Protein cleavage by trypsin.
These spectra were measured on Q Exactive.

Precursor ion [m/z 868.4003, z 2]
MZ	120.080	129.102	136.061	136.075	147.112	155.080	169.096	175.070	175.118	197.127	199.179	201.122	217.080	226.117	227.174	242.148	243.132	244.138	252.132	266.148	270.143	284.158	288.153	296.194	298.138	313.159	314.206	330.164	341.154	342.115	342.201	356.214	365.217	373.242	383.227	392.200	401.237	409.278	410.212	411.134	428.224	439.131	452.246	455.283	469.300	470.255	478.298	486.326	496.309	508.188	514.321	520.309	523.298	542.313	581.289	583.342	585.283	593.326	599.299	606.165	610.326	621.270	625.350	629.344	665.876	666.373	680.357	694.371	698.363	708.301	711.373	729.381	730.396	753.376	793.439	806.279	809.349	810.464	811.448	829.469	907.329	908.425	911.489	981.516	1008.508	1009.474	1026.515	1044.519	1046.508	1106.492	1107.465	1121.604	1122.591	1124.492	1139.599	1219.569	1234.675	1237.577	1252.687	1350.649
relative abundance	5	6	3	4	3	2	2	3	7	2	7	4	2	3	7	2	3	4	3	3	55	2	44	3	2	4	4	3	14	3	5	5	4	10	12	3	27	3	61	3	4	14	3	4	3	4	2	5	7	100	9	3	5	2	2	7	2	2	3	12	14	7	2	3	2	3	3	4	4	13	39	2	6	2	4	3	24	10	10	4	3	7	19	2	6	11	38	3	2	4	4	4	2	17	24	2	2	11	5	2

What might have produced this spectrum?
SSLLLDTVTSIPS[Phospho]S[Phospho]R
Assignment confidence: 99%

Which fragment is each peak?
175.12 is y(1), 342.12 is y(2), 606.17 is y(4), 806.28 is y(6), 907.33 is y(7), 175.07 is b(2), 288.15 is b(3), 401.24 is b(4), 514.32 is b(5), 629.34 is b(6), 730.40 is b(7), 829.47 is b(8), 244.14 is y(2)-H3PO4, 411.13 is y(3)-H3PO4, 508.19 is y(4)-H3PO4, 621.27 is y(5)-H3PO4, 708.30 is y(6)-H3PO4, 809.35 is y(7)-H3PO4, 908.43 is y(8)-H3PO4, 1009.47 is y(9)-H3PO4, 1124.49 is y(10)-H3PO4, 1237.58 is y(11)-H3PO4, 1350.65 is y(12)-H3PO4, 270.14 is b(3)-H2O, 383.23 is b(4)-H2O, 496.31 is b(5)-H2O, 811.45 is b(8)-H2O, 373.24 is a(4), 486.33 is a(5), 199.18 is int(LL-CO), 201.12 is int(SL), 217.08 is int(DT), 227.17 is int(LL), 296.19 is int(SLL-H2O), 314.21 is int(SLL), 330.16 is int(LDT), 342.20 is int(LLD), 455.28 is int(LLLD)

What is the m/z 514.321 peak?
You are looking at b(5) at m/z 514.321, which corresponds to the first 5 residues (SSLLL), charge 1+.

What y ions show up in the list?
y1, y2, y4, y6 and y7.